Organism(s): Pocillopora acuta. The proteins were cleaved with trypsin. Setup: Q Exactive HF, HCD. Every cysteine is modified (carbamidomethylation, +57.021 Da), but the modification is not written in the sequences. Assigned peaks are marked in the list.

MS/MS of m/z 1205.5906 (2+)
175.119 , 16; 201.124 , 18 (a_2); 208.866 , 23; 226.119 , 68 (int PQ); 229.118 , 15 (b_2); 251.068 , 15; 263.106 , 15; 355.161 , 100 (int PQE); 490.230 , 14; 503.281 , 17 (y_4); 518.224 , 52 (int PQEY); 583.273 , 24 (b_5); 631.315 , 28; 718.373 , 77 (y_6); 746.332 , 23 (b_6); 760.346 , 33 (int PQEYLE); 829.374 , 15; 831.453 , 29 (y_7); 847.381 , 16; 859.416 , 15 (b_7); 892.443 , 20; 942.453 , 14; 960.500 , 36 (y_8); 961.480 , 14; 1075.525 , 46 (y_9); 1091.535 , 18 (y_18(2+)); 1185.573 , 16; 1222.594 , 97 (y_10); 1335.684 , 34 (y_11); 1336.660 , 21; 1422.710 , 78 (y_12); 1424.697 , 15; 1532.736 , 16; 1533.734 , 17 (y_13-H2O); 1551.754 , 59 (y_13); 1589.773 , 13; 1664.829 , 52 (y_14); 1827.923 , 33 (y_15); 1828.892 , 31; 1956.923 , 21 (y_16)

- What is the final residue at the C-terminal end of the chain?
  It is lysine (K).

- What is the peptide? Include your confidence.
  DLPQEYLESIFDEISQNEIK [0.99]